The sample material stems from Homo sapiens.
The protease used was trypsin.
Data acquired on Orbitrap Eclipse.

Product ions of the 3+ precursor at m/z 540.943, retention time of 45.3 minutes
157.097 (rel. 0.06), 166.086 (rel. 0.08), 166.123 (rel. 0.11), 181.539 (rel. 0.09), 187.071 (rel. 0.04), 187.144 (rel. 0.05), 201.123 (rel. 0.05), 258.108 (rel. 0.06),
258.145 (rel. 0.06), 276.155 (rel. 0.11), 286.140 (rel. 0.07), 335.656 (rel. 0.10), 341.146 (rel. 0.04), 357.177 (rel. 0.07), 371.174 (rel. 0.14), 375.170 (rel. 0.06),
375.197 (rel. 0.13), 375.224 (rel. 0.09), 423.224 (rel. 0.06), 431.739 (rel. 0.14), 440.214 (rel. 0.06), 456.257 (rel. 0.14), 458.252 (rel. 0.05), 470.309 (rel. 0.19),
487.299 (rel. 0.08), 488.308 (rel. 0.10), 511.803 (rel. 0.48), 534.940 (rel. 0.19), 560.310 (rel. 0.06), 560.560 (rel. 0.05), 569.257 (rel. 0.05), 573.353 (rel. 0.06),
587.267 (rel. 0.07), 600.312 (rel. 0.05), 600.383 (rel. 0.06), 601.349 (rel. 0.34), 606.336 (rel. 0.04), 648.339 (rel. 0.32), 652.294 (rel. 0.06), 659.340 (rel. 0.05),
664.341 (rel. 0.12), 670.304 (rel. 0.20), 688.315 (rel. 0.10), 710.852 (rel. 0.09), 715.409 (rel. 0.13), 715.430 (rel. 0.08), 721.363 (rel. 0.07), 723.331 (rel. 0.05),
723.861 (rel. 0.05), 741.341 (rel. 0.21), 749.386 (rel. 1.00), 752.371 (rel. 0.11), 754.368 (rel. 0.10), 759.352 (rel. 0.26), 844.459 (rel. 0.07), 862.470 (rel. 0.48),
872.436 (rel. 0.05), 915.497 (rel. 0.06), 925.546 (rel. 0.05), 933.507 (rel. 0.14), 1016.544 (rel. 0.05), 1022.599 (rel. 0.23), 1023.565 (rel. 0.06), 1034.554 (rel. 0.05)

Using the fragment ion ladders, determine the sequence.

Precursor at m/z 540.943 and 3+, hence neutral mass 1619.807 Da.

y series, C-terminal residue first, counted from water plus a proton (19.018):
y2 276.155: +257.137 = possibly E + K, or R + T (order not shown)
y3 375.224: +99.069 = V
y4 488.308: +113.084 = L/I
y5 648.339: +160.031 = C(+57.02)
y6 749.386: +101.047 = T
y7 862.470: +113.084 = L/I
y8 933.507: +71.037 = A
y9 1034.554: +101.047 = T
Delta mass, final y ion to intact peptide (MH+): 586.26 = a gap that this step does not resolve

The b series is read from the N-terminus and starts from a proton (1.007):
b? 157.097: +156.090 = possibly R, or G + V (order not shown)
b? 286.140: +129.043 = E
b? 357.177: +71.037 = A
b? 587.267: +230.090 = possibly E + T, or M + V (order not shown)
b? 688.315: +101.048 = T
b? 759.352: +71.037 = A
b? 872.436: +113.084 = L/I

These steps get as far as [156.090]EA[230.090]TALTC(cam)LV[257.137], leaving the gaps open. I and L are not distinguished.

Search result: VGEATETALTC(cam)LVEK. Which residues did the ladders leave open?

156.090: VG, 156.090 by calculation
230.090: TE, 230.090 by calculation
257.137: EK, 257.138 by calculation
Total: 1619.808 Da calculated, 1619.807 Da from the precursor.

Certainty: 99%
Peak annotations:
y_6 749.386
y_7 862.470
y_5 648.339
b_8 759.352
b_8-H2O 741.341
b_7-H2O 670.304
p-H2O+++ 534.940
y_8 933.507
y_7++ 431.739
y_6++ 375.197
y_2 276.155
y_14-H2O++ 752.371
b_7 688.315
y_4 488.308
y_3 375.224
b_4 357.177
y_7-H2O 844.459
b_3 286.140
b_6 587.267
int. LTC(cam) 375.170
b_2 157.097
a_3 258.145
y_8-H2O 915.497
b_5-H2O 440.214
int. GEA 258.108
y_7-NH3++ 423.224
b_6-H2O 569.257
y_9-H2O 1016.544
b_9 872.436
y_12-H2O++ 659.340
y_13-H2O++ 723.861
y_8-H2O++ 458.252
y_9 1034.554
int. GE 187.071